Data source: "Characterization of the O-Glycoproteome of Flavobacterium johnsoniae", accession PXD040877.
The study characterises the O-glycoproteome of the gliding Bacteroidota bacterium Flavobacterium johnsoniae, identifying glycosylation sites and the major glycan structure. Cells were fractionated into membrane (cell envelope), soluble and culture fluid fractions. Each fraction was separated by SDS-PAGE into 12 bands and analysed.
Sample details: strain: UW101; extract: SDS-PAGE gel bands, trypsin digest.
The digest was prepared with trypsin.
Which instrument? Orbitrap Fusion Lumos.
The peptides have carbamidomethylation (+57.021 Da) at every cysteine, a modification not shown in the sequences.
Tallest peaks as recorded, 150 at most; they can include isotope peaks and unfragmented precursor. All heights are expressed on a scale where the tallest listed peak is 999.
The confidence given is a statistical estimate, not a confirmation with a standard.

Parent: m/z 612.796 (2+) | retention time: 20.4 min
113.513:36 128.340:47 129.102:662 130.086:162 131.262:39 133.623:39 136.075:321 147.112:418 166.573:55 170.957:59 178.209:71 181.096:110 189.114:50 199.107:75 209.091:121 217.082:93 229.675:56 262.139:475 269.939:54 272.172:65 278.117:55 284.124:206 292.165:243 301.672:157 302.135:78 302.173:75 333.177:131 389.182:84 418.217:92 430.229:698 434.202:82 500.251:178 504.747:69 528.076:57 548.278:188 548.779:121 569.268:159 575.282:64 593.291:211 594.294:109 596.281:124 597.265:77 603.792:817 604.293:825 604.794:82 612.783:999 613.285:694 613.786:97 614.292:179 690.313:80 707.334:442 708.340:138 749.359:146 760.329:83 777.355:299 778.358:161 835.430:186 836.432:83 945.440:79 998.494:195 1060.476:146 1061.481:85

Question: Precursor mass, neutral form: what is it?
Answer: The neutral mass is 1223.577 Da, from (m/z − 1.00728) × 2.

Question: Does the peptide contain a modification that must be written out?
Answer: No.

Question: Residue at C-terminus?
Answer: Lysine [K].

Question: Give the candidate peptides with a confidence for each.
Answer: EPYKNYPADK, almost certain, 99%

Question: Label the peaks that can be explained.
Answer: 604.293 parent-H2O++ isotope, 603.792 parent-H2O++, 430.229 y4, 129.102 y1-H2O, 262.139 y2, 707.334 y6, 147.112 y1, 136.075 imm Y, 777.355 b6-H2O, 292.165 internal YK, 593.291 y5, 284.124 internal PAD, 998.494 y8, 548.278 y9++, 835.430 y7, 500.251 b4-H2O, 130.086 y1-NH3, 778.358 b6-H2O isotope, 569.268 internal YKNY, 1060.476 b9-H2O, 708.340 y6 isotope, 333.177 y3, 209.091 b2-H2O, 548.779 y9++ isotope, 594.294 y5 isotope, 418.217 y7++, 1061.481 b9-H2O isotope, 389.182 b6-H2O++, 836.432 y7 isotope, 604.794 parent-H2O++ 2nd isotope, 690.313 y6-NH3, 945.440 b8-H2O, 199.107 a2, 575.282 y5-H2O

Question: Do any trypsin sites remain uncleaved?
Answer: Cleavage did not occur after K4; the total is 1.

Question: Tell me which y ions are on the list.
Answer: y1, y2, y3, y4, y5, y6, y7, y8 and y9.